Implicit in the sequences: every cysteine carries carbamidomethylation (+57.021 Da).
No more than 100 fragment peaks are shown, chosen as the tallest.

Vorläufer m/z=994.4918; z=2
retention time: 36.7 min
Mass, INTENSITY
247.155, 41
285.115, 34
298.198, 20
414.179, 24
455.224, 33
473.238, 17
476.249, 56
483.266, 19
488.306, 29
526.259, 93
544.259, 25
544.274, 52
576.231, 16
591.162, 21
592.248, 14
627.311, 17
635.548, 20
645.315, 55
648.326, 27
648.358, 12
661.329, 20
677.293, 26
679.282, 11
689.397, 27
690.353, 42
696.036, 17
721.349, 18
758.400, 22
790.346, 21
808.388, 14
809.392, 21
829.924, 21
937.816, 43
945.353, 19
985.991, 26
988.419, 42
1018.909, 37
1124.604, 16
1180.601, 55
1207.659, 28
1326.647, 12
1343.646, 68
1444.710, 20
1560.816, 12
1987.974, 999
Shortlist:
- SGGGATITYGGYNTLVETAR (prob. 0.90)
PTMs: none | Elemental formula: C85H134N24O31 | Precursor mass error: +2.2 ppm | Explained intensity: 66% | Cleavages seen: 5 of 19 | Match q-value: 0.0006 | Source protein: TonB-dependent outer membrane receptor (CCNA_01738, A0A0H3C848) | Protein positions: 179-198 | Species: Caulobacter vibrioides | Neutral mass: 1986.969 Da | Order not fixed by the main ion series: S1-A5, T6-I7, G10-V16, E17-R20
Identified fragments:
  476.249 y4
  526.259 b7-H2O
  544.274 b7
  627.311 b8-H2O
  645.315 b8
  808.388 b9
  829.924 y15(2+)
  985.991 parent-NH3(2+)
  1180.601 y11
  1326.647 y12-NH3
  1343.646 y12
  1444.710 y13
  1987.974 parent

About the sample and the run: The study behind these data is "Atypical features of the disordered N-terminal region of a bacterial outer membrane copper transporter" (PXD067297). Species: Caulobacter vibrioides NA1000. Experimental condition: strain: NA1000; medium: PYE. Peptides were generated by digestion with trypsin. Measured on timsTOF Pro.